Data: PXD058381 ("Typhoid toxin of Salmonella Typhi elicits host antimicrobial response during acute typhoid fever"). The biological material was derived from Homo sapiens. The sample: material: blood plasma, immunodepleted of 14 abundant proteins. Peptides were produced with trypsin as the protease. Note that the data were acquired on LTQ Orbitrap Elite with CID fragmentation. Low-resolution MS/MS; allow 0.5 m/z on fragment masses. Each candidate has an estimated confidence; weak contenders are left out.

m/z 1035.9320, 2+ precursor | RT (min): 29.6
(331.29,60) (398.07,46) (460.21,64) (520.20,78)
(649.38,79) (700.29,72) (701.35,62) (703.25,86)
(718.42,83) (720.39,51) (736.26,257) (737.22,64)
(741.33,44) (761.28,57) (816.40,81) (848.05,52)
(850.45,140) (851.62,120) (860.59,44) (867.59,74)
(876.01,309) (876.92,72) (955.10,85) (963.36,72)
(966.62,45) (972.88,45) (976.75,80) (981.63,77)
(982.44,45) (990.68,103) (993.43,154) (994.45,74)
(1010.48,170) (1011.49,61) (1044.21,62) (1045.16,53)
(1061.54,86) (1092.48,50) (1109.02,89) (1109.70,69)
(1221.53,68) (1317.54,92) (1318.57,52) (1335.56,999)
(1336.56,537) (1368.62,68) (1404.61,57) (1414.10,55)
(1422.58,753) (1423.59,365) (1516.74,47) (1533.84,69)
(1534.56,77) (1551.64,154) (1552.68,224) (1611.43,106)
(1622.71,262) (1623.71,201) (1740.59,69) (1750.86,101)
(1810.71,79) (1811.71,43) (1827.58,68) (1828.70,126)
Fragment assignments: 1335.56 -> y11 | 1422.58 -> y12 | 1336.56 -> y11 isotope | 1423.59 -> y12 isotope | 876.01 -> y15++ | 1622.71 -> y14 | 736.26 -> b6 | 1623.71 -> y14 isotope | 1010.48 -> y8 | 993.43 -> y8-NH3 | 1551.64 -> y13 | 850.45 -> y7 | 1611.43 -> b13 | 1750.86 -> y15 | 1317.54 -> y11-H2O | 1061.54 -> b9 | 703.25 -> y6 | 718.42 -> b6-H2O | 816.40 -> b7-NH3 | 1810.71 -> b15-NH3 | 649.38 -> b5 | 520.20 -> b4 | 1534.56 -> y13-NH3 | 994.45 -> y8-NH3 isotope | 1740.59 -> b14 | 1368.62 -> b11 | 1827.58 -> b15 | 460.21 -> y4 | 737.22 -> b6 isotope | 1011.49 -> y8 isotope | 331.29 -> y3 | 1404.61 -> y12-H2O | 1092.48 -> y9-NH3 | 1811.71 -> b15-NH3 isotope
Peptide: C(cam)C(cam)KAESPEVC(cam)FNEESPK
ID confidence: very strong
PTMs: carbamidomethylation on C1, carbamidomethylation on C2 and carbamidomethylation on C10
Monoisotopic mass: 2069.8493 Da
Intensity explained: 73%
Backbone bonds with an ion: 11 of 16
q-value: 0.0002
Protein: Afamin (AFM, P43652)
Residues the ladder does not order: P7-V9, N12-E13, P16-K17